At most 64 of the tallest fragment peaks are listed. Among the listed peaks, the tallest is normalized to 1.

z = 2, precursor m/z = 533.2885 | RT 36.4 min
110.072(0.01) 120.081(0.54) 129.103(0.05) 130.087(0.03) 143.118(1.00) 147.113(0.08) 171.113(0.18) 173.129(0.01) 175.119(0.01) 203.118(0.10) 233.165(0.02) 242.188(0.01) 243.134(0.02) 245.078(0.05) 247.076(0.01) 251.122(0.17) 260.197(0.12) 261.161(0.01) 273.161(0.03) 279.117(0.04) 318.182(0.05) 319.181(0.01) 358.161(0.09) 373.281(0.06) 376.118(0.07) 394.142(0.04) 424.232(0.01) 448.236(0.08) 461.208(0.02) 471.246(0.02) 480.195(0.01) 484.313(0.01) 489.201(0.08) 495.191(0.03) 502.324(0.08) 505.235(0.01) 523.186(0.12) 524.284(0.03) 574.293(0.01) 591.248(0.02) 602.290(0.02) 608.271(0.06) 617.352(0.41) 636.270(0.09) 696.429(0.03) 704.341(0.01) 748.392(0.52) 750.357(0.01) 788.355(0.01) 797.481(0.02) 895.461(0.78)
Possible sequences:
- GIFMDEILK (confidence 0.99)
Modified residues: none; Formula: C49H80N10O14S; Calculated mass: 1064.5576 Da; Error: +4.5 ppm; Backbone bonds with an ion: 7 of 8; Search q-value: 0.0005; Protein match: Uncharacterized protein (MMP0549, Q6LZS5); Location: 144-152; Observed mass: 1064.562 Da
Identified fragments:
  147.113 y1
  260.197 y2
  373.281 y3
  502.324 y4
  617.352 y5
  748.392 y6
  895.461 y7
  448.236 y7 2+
  171.113 b2
  318.182 b3
  129.103 y1-H2O
  130.087 y1-NH3
  242.188 y2-H2O
  484.313 y4-H2O
  143.118 a2
  524.284 p-H2O 2+
  233.165 int(IF-CO)
  243.134 int(EI)
  245.078 int(DE)
  247.076 int(MD)
  251.122 int(FM-CO)
  261.161 int(IF)
  279.117 int(FM)
  358.161 int(DEI)
  376.118 int(MDE)
  394.142 int(FMD)
  471.246 int(DEIL)
  489.201 int(MDEI)
  523.186 int(FMDE)
  120.081 imm(F)

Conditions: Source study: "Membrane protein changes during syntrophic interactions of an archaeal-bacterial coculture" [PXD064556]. Species in the dataset: Nitratidesulfovibrio vulgaris str. Hildenborough and Methanococcus maripaludis S2. Experimental condition: treatment: monoculture; material: whole cells; medium: CCMA medium, anaerobic, 37 °C; time: stationary phase. Cleavage enzyme: trypsin. MS2 spectra: HCD, acquired on Orbitrap Exploris 480.